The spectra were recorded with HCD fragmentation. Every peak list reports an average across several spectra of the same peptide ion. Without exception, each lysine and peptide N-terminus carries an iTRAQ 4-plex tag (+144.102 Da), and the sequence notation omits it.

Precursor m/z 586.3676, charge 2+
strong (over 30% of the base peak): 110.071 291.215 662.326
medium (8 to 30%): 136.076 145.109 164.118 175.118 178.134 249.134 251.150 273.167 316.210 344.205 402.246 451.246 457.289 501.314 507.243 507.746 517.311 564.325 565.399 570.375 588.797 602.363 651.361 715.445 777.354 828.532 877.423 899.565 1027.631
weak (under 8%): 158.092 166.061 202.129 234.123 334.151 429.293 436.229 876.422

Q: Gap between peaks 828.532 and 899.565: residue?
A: The peaks are 71.033 apart, matching alanine (A) with residue mass 71.037.

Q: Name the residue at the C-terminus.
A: Arginine, symbol R.

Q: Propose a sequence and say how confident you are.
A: GAALITAVGVR
Match confidence: almost certain, 99%
Not ruled out: -

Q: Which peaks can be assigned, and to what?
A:
| m/z | ion |
|---|---|
| 145.11 | intact tag |
| 158.09 | y1-NH3 |
| 175.12 | y1 |
| 202.13 | b1 |
| 273.17 | b2 |
| 316.21 | a3 |
| 344.21 | b3 |
| 429.29 | a4 |
| 457.29 | b4 |
| 501.31 | y5 |
| 570.38 | b5 |
| 602.36 | y6 |
| 715.45 | y7 |
| 828.53 | y8 |
| 899.57 | y9 |

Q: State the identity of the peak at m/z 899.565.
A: The peak at m/z 899.565 is y9: the last 9 residues (ALITAVGVR), charge 1+.